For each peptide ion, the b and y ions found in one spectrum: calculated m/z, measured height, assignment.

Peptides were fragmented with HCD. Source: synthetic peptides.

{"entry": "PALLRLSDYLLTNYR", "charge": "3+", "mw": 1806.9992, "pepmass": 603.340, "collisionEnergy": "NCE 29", "m_z": [169.097,175.119,276.187,277.140,282.181,332.729,333.682,338.182,376.245,390.224,433.758,452.225,471.756,515.290,551.366,553.273,571.832,628.374,664.450,666.357,678.898,707.378,735.919,751.482,763.920,779.441,820.462,855.981,866.509,942.504,1029.573,1057.531,1142.657,1255.741], "I": [2300,300,200,300,600,200,700,400,300,200,4099,1700,200,4099,200,8599,1801,500,100,8999,200,700,100,300,2800,2200,10000,9399,3000,1400,5298,300,2700,200], "assignment": ["b2","y1","b5²⁺","y4²⁺","b3","b6²⁺","y5²⁺","y2","b7²⁺","y6²⁺","b8²⁺","y3","y7²⁺","b9²⁺","b5","y4","b10²⁺","b11²⁺","b6","y5","b12²⁺","y11²⁺","b13²⁺","b7","y12²⁺","y6","y13²⁺","y14²⁺","b8","y7","b9","y8","b10","b11"]}

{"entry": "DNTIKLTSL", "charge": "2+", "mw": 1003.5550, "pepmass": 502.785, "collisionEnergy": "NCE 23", "m_z": [132.102,219.134,230.077,320.182,331.125,388.250,393.721,433.266,437.237,444.209,445.271,561.361,674.445,685.388,775.492,786.436,873.468], "I": [6167,9668,7998,1000,4167,500,167,667,333,1333,167,8335,8335,1666,10000,5835,4666], "assignment": ["y1","y2","b2","y3","b3","y7²⁺","b7²⁺","y4","b8²⁺","b4","y8²⁺","y5","y6","b6","y7","b7","b8"]}

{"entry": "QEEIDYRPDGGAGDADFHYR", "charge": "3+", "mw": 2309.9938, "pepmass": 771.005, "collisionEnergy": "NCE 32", "m_z": [175.119,238.124,258.108,311.658,338.182,404.690,462.204,475.241,490.715,526.233,554.744,583.255,615.262,622.310,640.768,689.295,737.337,767.345,808.374,848.877,906.390,923.401,934.427,962.932,980.422,1027.454,1051.459,1091.975,1108.481,1146.506,1165.502,1203.528,1260.549,1280.529,1331.586,1377.582], "I": [3601,700,700,600,2100,1000,800,1600,1200,1200,1100,1500,300,5400,500,4099,2500,700,3799,4700,3899,1700,10000,1100,5601,1400,1801,800,1200,1600,3799,700,900,2500,400,1899], "assignment": ["y1","y3²⁺","b2","y4²⁺","y2","y6²⁺","y7²⁺","y3","y8²⁺","y9²⁺","y10²⁺","y11²⁺","b5","y4","y12²⁺","y13²⁺","y5","y14²⁺","y6","y15²⁺","y16²⁺","y7","b7","y17²⁺","y8","y18²⁺","y9","y19²⁺","y10","b9","y11","b10","b11","y12","b12","y13"]}

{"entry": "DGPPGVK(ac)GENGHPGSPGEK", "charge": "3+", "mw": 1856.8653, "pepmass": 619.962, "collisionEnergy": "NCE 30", "m_z": [147.113,173.056,270.108,276.155,336.172,367.161,404.701,430.230,490.233,517.262,523.251,554.755,574.283,583.265,668.318,671.336,693.357,717.852,746.363,794.889,843.416,865.416,979.459,1165.523,1335.629], "I": [700,100,1400,100,800,200,100,1700,300,200,400,100,500,1700,3101,5698,100,900,2900,10000,500,300,400,700,100], "assignment": ["y1","b2","b3","y2","y7²⁺","b4","y8²⁺","y4","y10²⁺","y5","b6","y11²⁺","y6","y12²⁺","y13²⁺","y7","b7","y14²⁺","y15²⁺","y16²⁺","y17²⁺","y9","y10","y12","y13"]}